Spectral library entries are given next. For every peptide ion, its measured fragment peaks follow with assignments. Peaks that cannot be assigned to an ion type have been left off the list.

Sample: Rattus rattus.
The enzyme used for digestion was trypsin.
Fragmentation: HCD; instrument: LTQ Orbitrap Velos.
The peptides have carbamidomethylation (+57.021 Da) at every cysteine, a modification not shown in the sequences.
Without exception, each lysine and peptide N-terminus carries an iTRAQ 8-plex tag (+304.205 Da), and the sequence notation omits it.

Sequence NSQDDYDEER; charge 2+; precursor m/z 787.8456
102.055 7 immonium E
112.087 10 immonium R-NH3
136.075 33 immonium Y
158.092 28 y1-NH3
175.118 100 y1
216.097 5 int SQ
217.082 4 int DE-CO
245.076 11 int DE
251.100 10 int DY-CO
279.096 12 int DY
286.151 6 y2-H2O
287.135 11 y2-NH3
304.160 71 y2
359.119 4 int QDD
374.119 4 int DEE
391.254 7 a1
394.122 6 int DDY
415.192 11 y3-H2O
416.173 5 y3-NH3
419.251 37 b1
433.202 66 y3
478.287 7 a2
506.283 8 b2
531.204 5 y4-NH3
548.229 8 y4
634.341 5 b3
711.291 44 y5
749.369 5 b4
826.319 21 y6
864.393 11 b5
941.344 5 y7
1156.429 4 y9
ID confidence: 99%

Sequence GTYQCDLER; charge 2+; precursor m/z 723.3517
101.071 9 immonium Q
112.087 10 immonium R-NH3
133.043 7 immonium C(cam)
136.076 100 immonium Y
158.092 20 y1-NH3
175.119 75 y1
287.136 8 y2-NH3
304.160 7 y2
362.231 20 b1
389.151 6 int CDL
417.244 23 y3
435.283 6 a2
445.268 14 b2-H2O
463.280 14 b2
ID confidence: 99%

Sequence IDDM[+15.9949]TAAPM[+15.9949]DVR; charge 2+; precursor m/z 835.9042
112.087 2 immonium R-NH3
158.092 5 y1-NH3
175.119 26 y1
257.161 8 y2-NH3
258.168 3 y2-NH3 iso1
274.187 100 y2
305.210 5 cleaved tag
360.122 4 int PM[+15.9949]D
389.215 3 y3
390.299 5 a1
418.294 14 b1
533.321 15 b2
569.305 8 y5-CH4SO
620.354 3 a3
640.343 4 y6-CH4SO
648.348 13 b3
711.378 12 y7-CH4SO
731.385 3 b4-CH4SO
775.376 3 y7
795.394 2 b4
812.428 4 y8-CH4SO
832.433 3 b5-CH4SO
903.470 4 b6-CH4SO
974.509 2 b7-CH4SO
ID confidence: 99%

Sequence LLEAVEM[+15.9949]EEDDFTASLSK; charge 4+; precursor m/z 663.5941
102.055 5 immonium E
173.129 9 int SL-CO
201.124 5 int SL
229.118 3 int VE
259.075 7 int EM[+15.9949]-H2O
269.678 3 y2^2
277.085 11 int EM[+15.9949]
305.211 5 cleaved tag
360.731 2 y4-H2O^2
388.117 6 int EM[+15.9949]E-H2O
406.128 5 int EM[+15.9949]E
418.295 26 b1
451.316 34 y1
489.152 2 int EEDD
520.339 3 y2-H2O
531.379 19 b2
538.348 100 y2
651.432 15 y3
660.422 42 b3
703.463 2 a4
720.453 4 y4-H2O
731.458 59 b4
738.465 21 y4
791.492 4 y5-H2O
802.533 2 a5
809.502 11 y5
830.527 39 b5
892.537 2 y6-H2O
910.551 5 y6
959.570 19 b6
1106.605 5 b7
ID confidence: 99%